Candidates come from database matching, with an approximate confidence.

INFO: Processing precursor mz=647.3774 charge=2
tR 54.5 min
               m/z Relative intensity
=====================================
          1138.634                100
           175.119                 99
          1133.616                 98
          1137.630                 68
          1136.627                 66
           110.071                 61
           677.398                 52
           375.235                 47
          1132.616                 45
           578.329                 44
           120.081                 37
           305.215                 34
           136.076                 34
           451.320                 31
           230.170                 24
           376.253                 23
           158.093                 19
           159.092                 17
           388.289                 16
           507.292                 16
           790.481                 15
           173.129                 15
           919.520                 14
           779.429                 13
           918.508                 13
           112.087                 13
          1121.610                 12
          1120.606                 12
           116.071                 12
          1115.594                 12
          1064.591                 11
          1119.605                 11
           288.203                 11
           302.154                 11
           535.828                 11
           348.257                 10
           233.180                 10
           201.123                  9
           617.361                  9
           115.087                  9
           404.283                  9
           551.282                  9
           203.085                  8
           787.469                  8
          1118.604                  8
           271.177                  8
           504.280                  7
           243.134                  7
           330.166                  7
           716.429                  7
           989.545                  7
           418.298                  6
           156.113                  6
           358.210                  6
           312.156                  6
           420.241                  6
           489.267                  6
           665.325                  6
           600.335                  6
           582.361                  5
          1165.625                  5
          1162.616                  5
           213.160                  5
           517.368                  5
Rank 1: (+304.21)-AMAVLESLR
Confidence: high, 99%
Calculated monoisotopic mass: 1292.7447 Da | Precursor mass error: -3.4 ppm | Share of listed intensity explained: 37% | Bond coverage: 8 of 8 | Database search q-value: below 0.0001 | Source protein: Glutamine--tRNA ligase (QARS1, P47897) | Protein positions: 568-576 | Taxon: Homo sapiens
Explained peaks:
ion	m/z
y1	175.119
y2	288.203
y3	375.235
y4	504.280
y5	617.361
y6	716.429
y7	787.469
y8	918.508
b1	376.253
b2	507.292
b3	578.329
b4	677.398
b5	790.481
b6	919.520
y1-NH3	158.093
y2-NH3	271.177
y3-NH3	358.210
y5-NH3	600.335
a1	348.257
int. MAV	302.154
int. LES-H2O	312.156
int. LES	330.166
immonium R-NH3	112.087
tag ion	305.215

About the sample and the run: Species of origin: Homo sapiens. Recorded for this sample: strain: LNCaP; material: nuclear lysate. The digestion used trypsin. Setup: Orbitrap Exploris 480, HCD.